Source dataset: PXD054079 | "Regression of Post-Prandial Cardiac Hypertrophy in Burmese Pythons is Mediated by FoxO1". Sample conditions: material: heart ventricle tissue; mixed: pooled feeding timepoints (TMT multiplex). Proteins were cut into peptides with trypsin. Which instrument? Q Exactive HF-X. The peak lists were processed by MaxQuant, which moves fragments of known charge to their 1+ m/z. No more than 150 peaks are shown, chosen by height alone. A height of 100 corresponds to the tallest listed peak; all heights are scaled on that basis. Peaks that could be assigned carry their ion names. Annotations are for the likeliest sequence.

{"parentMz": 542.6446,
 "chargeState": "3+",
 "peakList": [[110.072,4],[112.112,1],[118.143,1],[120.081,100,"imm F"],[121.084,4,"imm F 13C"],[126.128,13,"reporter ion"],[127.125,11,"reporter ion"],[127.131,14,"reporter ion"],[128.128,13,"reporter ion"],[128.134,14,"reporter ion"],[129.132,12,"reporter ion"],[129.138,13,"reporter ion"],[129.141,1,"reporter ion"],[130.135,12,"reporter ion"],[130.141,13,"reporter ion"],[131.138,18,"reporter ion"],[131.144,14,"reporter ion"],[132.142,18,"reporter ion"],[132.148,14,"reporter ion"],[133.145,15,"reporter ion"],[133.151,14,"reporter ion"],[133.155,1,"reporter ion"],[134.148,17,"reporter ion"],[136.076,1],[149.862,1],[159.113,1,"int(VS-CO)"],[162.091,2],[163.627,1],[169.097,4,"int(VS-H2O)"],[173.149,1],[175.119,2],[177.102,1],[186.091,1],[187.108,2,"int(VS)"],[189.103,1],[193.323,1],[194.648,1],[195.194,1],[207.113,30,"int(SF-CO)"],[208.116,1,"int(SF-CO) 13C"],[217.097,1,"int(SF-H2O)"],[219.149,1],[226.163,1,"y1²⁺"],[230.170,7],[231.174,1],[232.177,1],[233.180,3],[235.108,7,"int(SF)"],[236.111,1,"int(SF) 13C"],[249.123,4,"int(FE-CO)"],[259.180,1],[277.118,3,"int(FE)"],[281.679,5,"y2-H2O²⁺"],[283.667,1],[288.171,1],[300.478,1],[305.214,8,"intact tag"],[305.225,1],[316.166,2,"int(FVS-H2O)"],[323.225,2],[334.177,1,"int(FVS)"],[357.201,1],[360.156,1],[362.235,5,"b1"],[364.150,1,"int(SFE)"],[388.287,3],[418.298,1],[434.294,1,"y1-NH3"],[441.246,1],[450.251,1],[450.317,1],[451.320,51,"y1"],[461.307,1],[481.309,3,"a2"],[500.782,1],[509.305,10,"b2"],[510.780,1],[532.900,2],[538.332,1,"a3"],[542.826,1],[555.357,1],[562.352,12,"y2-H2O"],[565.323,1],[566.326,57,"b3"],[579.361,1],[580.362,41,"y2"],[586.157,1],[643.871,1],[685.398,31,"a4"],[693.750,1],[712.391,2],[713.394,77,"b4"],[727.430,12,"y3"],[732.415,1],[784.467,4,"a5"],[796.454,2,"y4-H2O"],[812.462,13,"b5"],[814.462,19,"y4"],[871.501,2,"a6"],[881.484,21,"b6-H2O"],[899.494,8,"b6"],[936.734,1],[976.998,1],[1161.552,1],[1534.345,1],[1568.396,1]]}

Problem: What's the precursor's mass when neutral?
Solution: Neutral mass: 1624.912 Da; formula: (m/z − 1.00728) × 3.

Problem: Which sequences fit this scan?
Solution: [TMTpro]-GFGFVSFEK[TMTpro] [very high]

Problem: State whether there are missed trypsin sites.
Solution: No site was missed.